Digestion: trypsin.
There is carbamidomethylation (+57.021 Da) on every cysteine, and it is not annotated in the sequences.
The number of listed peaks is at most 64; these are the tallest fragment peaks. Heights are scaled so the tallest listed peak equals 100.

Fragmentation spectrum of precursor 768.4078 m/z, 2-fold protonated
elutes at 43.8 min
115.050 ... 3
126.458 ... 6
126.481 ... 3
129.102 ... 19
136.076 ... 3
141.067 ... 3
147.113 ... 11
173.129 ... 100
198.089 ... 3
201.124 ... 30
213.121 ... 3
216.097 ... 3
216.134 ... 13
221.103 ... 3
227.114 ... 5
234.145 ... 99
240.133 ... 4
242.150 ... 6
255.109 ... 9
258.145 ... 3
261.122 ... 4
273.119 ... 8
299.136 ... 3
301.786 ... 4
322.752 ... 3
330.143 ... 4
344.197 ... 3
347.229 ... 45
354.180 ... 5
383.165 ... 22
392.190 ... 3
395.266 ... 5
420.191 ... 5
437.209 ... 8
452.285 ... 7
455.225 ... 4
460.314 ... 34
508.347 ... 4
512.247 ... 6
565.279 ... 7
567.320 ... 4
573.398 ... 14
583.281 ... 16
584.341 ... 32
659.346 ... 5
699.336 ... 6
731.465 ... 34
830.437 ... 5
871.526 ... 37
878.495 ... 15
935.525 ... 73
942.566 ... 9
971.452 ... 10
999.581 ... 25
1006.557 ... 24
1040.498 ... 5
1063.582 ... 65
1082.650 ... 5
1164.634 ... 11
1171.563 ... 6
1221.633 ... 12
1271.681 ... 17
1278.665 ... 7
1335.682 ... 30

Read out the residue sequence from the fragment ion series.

The precursor at m/z 768.4078 with charge 2+ has a neutral mass of 1534.801 Da.

From the C-terminus, the y series, with water plus one proton (19.018) as its origin:
y1 147.113: +128.095 = K
y2 234.145: +87.032 = S
y3 347.229: +113.084 = L/I
y4 460.314: +113.085 = L/I
y5 573.398: +113.084 = L/I
y7 731.465: +158.067 = a gap, perhaps A + S, or G + T
y8 878.495: +147.030 = M(+15.99)
y9 935.525: +57.030 = G
y10 1006.557: +71.032 = A
y11 1063.582: +57.025 = G
y12 1164.634: +101.052 = T
y? 1278.665: +114.031 = tentatively N, or G + G
y? 1335.682: +57.017 = G
Subtracting the last y ion from MH+: 200.13 = a gap, perhaps L/I + S, or T + V

b series, read from the N-terminus, beginning at a proton (1.007):
b2 201.124: +200.117 = a gap, perhaps L/I + S, or T + V
b3 258.145: +57.021 = G

Reading, N- to C-terminus: [200.117 Da]G[114.031 Da]TGAGM[Oxidation][158.067 Da]LLLSK (unresolved stretches are given as masses). Each L may be isoleucine.

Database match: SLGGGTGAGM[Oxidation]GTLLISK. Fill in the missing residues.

200.117 = SL (calculated 200.116)
114.031 = GG (calculated 114.043)
158.067 = GT (calculated 158.069)
The peptide's calculated mass is 1534.802 Da.

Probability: 99%
Identified fragments: 173.129: a2, 234.145: y2, 935.525: y9, 1063.582: y11, 347.229: y3, 871.526: y9-CH4SO, 731.465: y7, 460.314: y4, 1335.682: y15, 201.124: b2, 999.581: y11-CH4SO, 1006.557: y10, 129.102: y1-H2O, 583.281: b8-H2O, 878.495: y8, 573.398: y5, 216.134: y2-H2O, 1164.634: y12, 147.113: y1, 942.566: y10-CH4SO, 273.119: GGGT internal, 1278.665: y14, 512.247: b7-H2O, 1171.563: b14-H2O, 354.180: b5-H2O, 659.346: y15-H2O^2, 240.133: b3-H2O, 455.225: b6-H2O, 258.145: b3, 216.097: GGT internal, 198.089: GGT-H2O internal, 115.050: GG internal